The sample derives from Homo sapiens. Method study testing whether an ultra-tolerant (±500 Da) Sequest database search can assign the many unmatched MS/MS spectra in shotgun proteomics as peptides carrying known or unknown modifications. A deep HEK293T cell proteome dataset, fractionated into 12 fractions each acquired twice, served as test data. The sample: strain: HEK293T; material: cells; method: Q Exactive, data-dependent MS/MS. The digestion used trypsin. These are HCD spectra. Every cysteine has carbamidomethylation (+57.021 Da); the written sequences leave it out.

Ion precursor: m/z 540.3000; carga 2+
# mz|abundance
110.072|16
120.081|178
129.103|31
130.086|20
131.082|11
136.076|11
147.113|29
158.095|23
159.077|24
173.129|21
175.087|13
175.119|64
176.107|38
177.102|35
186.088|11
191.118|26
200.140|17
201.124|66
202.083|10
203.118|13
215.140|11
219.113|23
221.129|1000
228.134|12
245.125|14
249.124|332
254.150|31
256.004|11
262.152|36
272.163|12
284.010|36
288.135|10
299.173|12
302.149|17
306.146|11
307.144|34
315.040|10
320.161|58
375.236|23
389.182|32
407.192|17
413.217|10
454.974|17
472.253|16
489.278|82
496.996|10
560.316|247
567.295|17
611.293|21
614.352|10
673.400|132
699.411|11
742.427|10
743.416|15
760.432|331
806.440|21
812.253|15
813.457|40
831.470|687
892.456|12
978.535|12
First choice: TFASLANLSR
Probability: 0.90
Elemental formula: C47H78N14O15; Theoretical neutral mass: 1078.5771 Da; Organism: Homo sapiens
Ions assigned: 120.081 F immonium, 131.082 int AS-CO, 158.095 y1-NH3, 159.077 int AS, 173.129 int SL-CO, 175.119 y1, 186.088 int AN, 191.118 int FA-CO, 200.140 int NL-CO, 201.124 int SL, 219.113 int FA, 221.129 a2, 228.134 int NL, 245.125 y2-NH3, 249.124 b2, 254.150 int ASL-H2O, 262.152 y2, 272.163 int ASL, 288.135 int FAS-H2O, 299.173 int LAN, 302.149 b3-H2O, 306.146 int FAS, 320.161 b3, 375.236 y3, 389.182 b4-H2O, 407.192 b4, 472.253 y4-NH3, 489.278 y4, 560.316 y5, 673.400 y6, 742.427 y7-H2O, 760.432 y7, 813.457 y8-H2O, 831.470 y8, 978.535 y9